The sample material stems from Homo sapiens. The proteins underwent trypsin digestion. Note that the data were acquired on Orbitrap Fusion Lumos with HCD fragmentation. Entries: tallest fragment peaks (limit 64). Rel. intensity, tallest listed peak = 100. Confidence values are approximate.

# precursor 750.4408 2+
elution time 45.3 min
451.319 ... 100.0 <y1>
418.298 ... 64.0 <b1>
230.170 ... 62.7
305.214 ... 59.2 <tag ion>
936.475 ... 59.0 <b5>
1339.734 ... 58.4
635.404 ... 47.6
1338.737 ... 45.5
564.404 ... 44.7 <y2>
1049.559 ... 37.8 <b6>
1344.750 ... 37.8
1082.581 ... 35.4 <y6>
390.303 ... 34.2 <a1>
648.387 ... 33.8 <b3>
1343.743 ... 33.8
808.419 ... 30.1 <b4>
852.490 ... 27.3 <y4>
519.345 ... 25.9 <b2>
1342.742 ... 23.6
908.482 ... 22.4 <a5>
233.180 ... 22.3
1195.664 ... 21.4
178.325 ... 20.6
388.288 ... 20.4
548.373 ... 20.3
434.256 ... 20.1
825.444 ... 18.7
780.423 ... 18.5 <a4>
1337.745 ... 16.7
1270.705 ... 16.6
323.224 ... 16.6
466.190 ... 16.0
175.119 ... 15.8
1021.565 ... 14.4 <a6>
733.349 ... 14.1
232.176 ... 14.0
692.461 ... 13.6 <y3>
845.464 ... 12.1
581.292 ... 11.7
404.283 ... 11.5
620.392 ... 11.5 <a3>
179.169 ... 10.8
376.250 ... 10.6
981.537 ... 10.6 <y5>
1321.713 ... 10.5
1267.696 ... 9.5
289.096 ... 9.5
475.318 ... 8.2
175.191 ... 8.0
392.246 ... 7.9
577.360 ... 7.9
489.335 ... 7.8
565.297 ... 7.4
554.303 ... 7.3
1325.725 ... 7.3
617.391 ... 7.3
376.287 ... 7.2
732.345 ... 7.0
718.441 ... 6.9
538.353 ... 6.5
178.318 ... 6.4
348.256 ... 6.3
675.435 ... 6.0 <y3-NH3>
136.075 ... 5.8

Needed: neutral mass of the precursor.
The neutral mass is 1498.867 Da, from (m/z − 1.00728) × 2.

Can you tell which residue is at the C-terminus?
It is lysine (K).

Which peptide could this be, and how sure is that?
[TMTpro]-LTEC[Carbamidomethyl]QLK[TMTpro]
Confidence: 99%
Not ruled out: -

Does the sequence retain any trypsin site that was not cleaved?
Zero missed sites.

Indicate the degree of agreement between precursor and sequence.
The m/z calculates to 750.4410, so the error is -0.3 ppm.